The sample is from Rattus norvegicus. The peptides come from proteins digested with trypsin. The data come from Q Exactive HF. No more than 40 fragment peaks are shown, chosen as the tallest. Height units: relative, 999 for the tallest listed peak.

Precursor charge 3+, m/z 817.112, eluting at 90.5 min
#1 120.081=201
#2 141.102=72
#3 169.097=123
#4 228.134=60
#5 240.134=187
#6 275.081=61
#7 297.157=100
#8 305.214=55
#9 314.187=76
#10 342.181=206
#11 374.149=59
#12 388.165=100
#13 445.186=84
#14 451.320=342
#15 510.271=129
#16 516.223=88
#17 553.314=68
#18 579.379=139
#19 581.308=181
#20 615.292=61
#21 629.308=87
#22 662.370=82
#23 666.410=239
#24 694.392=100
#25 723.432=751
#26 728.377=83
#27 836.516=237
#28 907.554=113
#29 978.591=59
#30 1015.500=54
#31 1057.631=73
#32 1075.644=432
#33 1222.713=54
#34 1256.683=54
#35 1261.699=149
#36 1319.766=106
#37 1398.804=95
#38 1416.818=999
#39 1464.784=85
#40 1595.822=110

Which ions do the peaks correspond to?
{"120.081": "immonium F", "141.102": "internal AP-CO", "169.097": "internal AP", "228.134": "b2", "240.134": "internal PAA", "275.081": "internal NC(cam)", "305.214": "cleaved tag", "342.181": "internal PPF", "374.149": "internal NC(cam)V", "388.165": "b3", "445.186": "internal NC(cam)VA", "451.320": "y1", "510.271": "internal PPFPA", "579.379": "y2", "581.308": "internal PPFPAA", "629.308": "b6", "666.410": "y3", "723.432": "y4", "728.377": "b7", "836.516": "y5", "907.554": "y6", "978.591": "y7", "1015.500": "b10-H2O", "1057.631": "y8-H2O", "1075.644": "y8", "1222.713": "y9", "1319.766": "y10", "1398.804": "y11-H2O", "1416.818": "y11"}

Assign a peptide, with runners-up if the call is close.
INC(cam)VAAVFSAPPFPAAIGSQK(tmtpro) [99%]

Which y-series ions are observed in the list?
y1, y2, y3, y4, y5, y6, y7, y8, y9, y10 and y11.

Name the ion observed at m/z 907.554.
Identity of m/z 907.554: y6 - the last 6 residues (AIGSQK), charge 1+.